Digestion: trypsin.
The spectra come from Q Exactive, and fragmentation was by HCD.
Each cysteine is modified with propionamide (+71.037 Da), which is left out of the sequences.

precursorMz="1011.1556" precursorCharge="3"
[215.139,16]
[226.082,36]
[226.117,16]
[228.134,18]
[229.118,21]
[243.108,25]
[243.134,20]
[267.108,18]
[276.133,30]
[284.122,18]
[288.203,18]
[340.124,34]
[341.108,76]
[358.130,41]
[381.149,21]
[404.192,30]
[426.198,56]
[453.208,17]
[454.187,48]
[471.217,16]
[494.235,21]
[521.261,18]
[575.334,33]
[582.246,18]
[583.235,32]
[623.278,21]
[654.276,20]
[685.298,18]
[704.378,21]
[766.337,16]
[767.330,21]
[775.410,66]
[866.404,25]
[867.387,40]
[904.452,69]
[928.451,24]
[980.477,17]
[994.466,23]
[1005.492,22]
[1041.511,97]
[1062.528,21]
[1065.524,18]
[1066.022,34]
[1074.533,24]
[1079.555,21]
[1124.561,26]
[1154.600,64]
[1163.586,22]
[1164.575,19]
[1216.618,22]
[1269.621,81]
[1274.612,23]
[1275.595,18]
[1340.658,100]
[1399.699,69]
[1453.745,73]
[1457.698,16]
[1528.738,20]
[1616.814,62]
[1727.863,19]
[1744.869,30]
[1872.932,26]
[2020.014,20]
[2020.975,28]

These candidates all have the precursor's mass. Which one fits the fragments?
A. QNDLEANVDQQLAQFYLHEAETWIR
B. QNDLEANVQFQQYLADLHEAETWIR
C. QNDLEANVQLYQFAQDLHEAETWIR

QNDLEANVQFQQYLADLHEAETWIR, choice B. A count of matched b and y ions gives 13 for A, 20 for B and 15 for C.

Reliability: 99%
Peak identities: {"y11+": 1340.66, "y8+": 1041.51, "y10+": 1269.62, "b3-NH3+": 341.11, "y12+": 1453.75, "y7+": 904.45, "y6+": 775.41, "y9+": 1154.60, "y13+": 1616.81, "b4-NH3+": 454.19, "b3+": 358.13, "b8-NH3+": 867.39, "b2-NH3+": 226.08, "y17-NH3++": 1066.02, "b3-H2O+": 340.12, "y4+": 575.33, "b5-NH3+": 583.24, "int(QF)": 276.13, "y14+": 1744.87, "int(QFQ)": 404.19, "y15+": 1872.93, "b8-H2O+": 866.40, "b2+": 243.11, "y17++": 1074.53, "y15-NH3++": 928.45, "b9-H2O+": 994.47, "y20++": 1216.62, "parent-NH3+++": 1005.49, "b7-H2O+": 767.33, "int(DL)": 229.12, "y5+": 704.38, "int(LE)": 243.13, "b6-NH3+": 654.28, "y16+": 2020.01, "y14-NH3+": 1727.86, "int(HE)": 267.11, "b5-H2O+": 582.25, "y2+": 288.20, "y8++": 521.26, "y17-H2O++": 1065.52, "int(VQ)": 228.13, "b4-H2O+": 453.21, "b4+": 471.22, "int(LE-CO)": 215.14}